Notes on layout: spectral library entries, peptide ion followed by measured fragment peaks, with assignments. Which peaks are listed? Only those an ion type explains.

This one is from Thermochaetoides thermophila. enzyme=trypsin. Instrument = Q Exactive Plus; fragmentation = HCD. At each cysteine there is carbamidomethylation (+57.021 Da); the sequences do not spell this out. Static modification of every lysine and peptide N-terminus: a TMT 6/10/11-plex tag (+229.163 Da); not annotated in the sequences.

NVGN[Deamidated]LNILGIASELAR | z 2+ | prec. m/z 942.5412
• 112.086,"0.02" [immonium R-17]
• 158.092,"0.02" [y1-17]
• 175.118,"0.18" [y1]
• 217.081,"0.02" [int. SE]
• 229.129,"0.03" [y2-17]
• 230.170,"0.28" [intact tag]
• 246.155,"0.02" [y2]
• 288.119,"0.02" [int. ASE]
• 316.217,"0.06" [a1]
• 330.165,"0.02" [int. SEL]
• 342.212,"0.03" [y3-17]
• 344.212,"0.34" [b1]
• 359.239,"0.11" [y3]
• 415.285,"0.15" [a2]
• 443.281,"0.22" [b2]
• 488.281,"0.02" [y4]
• 500.302,"0.14" [b3]
• 575.315,"0.04" [y5]
• 598.301,"0.04" [b4-17]
• 615.329,"1.00" [b4]
• 646.350,"0.09" [y6]
• 700.417,"0.01" [a5]
• 728.412,"0.11" [b5]
• 759.432,"0.03" [y7]
• 799.430,"0.02" [y8-17]
• 814.458,"0.02" [a6]
• 816.457,"0.15" [y8]
• 842.454,"0.17" [b6]
• 927.546,"0.05" [a7]
• 929.541,"0.14" [y9]
• 933.534,"0.14" [parent-18(2+)]
• 934.026,"0.32" [parent-17(2+)]
• 955.539,"0.17" [b7]
• 1042.627,"0.06" [y10]
• 1068.624,"0.11" [b8]
• 1125.643,"0.13" [b9]
• 1139.638,"0.02" [y11-17]
• 1156.665,"0.12" [y11]
• 1238.728,"0.05" [b10]
• 1252.730,"0.02" [y12-17]
• 1269.750,"0.82" [y12]
• 1309.764,"0.04" [b11]
• 1366.757,"0.03" [y13-18]
• 1367.754,"0.05" [y13-17]
• 1384.776,"0.11" [y13]
• 1396.795,"0.02" [b12]
• 1424.769,"0.02" [y14-17]
• 1441.799,"0.20" [y14]
• 1442.802,"0.20" [y14+i]
• 1525.829,"0.03" [b13]
• 1540.869,"0.07" [y15]
• 1638.909,"0.02" [b14]
Match probability: 99%

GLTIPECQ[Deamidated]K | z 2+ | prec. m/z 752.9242
• 133.043,"0.07" [immonium C(cam)]
• 230.169,"0.35" [intact tag]
• 287.190,"0.07" [b1]
• 372.280,"0.07" [a2]
• 376.274,"0.19" [y1]
• 400.274,"0.13" [b2]
• 446.225,"0.02" [y5(2+)]
• 473.325,"0.04" [a3]
• 483.311,"0.06" [b3-18]
• 501.322,"0.41" [b3]
• 505.319,"0.02" [y2]
• 586.411,"0.14" [a4]
• 596.396,"0.08" [b4-18]
• 614.406,"0.41" [b4]
• 665.348,"0.10" [y3]
• 743.918,"0.06" [parent-18(2+)]
• 794.395,"0.05" [y4]
• 840.505,"0.05" [b6]
• 891.442,"1.00" [y5]
• 1004.527,"0.12" [y6]
• 1105.574,"0.12" [y7]
• 1129.574,"0.03" [b8]
• 1130.573,"0.03" [b8+i]
Match probability: 99%

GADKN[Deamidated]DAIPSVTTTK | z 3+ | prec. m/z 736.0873
• 167.081,"0.03" [int. PS-18]
• 185.092,"0.06" [int. PS]
• 230.170,"0.34" [intact tag]
• 266.150,"0.03" [int. PSV-18]
• 284.160,"0.04" [int. PSV]
• 376.274,"0.23" [y1]
• 415.759,"0.04" [b4(2+)]
• 473.275,"0.80" [b5(2+)]
• 477.322,"0.16" [y2]
• 481.789,"0.08" [y7(2+)]
• 530.786,"0.68" [b6(2+)]
• 566.305,"0.40" [b7(2+)]
• 578.369,"0.21" [y3]
• 622.847,"0.74" [b8(2+)]
• 671.370,"0.04" [b9(2+)]
• 679.418,"0.35" [y4]
• 714.887,"0.09" [b10(2+)]
• 715.388,"0.09" [b10(2+)+i]
• 730.085,"0.06" [parent-18(3+)]
• 764.420,"0.06" [b11(2+)]
• 764.922,"0.07" [b11(2+)+i]
• 778.487,"0.14" [y5]
• 805.943,"0.04" [b12-18(2+)]
• 814.950,"0.04" [b12(2+)]
• 865.521,"0.11" [y6]
• 867.510,"0.09" [y12(2+)]
• 907.471,"0.05" [b14-17(2+)]
• 925.014,"0.04" [y13(2+)]
• 944.555,"0.05" [y7-18]
• 945.545,"0.09" [b5]
• 962.571,"1.00" [y7]
• 1060.567,"0.07" [b6]
• 1061.571,"0.07" [b6+i]
• 1075.652,"0.04" [y8]
• 1131.600,"0.09" [b7]
• 1146.693,"0.16" [y9]
• 1216.686,"0.08" [a8]
• 1243.693,"0.03" [y10-18]
• 1244.689,"0.21" [b8]
• 1261.717,"0.26" [y10]
• 1376.744,"0.04" [y11]
Match probability: 99%